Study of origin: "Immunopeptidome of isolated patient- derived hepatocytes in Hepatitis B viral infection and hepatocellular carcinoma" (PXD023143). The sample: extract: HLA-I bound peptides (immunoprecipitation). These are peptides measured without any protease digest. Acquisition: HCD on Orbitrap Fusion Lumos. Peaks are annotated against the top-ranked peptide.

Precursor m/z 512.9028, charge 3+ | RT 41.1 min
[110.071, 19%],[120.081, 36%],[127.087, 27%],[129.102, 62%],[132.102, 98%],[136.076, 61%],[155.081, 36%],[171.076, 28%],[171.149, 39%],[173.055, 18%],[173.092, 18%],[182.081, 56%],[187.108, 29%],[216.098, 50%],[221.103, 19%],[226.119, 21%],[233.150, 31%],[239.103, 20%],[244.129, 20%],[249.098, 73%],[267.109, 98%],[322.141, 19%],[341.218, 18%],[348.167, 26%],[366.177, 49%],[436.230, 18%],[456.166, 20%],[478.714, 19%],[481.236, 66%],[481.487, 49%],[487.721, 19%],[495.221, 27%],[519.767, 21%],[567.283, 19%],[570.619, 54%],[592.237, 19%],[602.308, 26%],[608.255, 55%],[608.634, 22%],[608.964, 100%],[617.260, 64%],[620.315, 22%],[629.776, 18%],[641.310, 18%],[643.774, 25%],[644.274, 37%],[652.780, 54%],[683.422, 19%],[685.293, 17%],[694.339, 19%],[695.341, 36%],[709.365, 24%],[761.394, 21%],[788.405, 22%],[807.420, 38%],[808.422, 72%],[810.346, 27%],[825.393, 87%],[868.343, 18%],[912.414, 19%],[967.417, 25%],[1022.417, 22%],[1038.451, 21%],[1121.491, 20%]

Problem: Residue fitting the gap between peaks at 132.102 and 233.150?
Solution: The gap equals 101.048 and corresponds to threonine (T), which has a residue mass of 101.048.

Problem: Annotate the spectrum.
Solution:
- 132.102: y1 +L
- 233.150: y2 +T
- 267.109: b2 +EH
- 366.177: b3 +V
- 495.221: b4 +E
- 487.721: b9(2+)
- 617.260: b12(2+) +SGD
- 652.780: b13(2+) +A
- 249.098: b2-H2O
- 348.167: b3-H2O
- 592.237: b5-H2O
- 478.714: b9-H2O(2+)
- 608.255: b12-H2O(2+)
- 643.774: b13-H2O(2+)
- 110.071: immonium H
- 644.274: b13-H2O(2+)+i

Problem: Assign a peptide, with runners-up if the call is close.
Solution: EHVEDAGVHSGDATL
Confidence: 0.99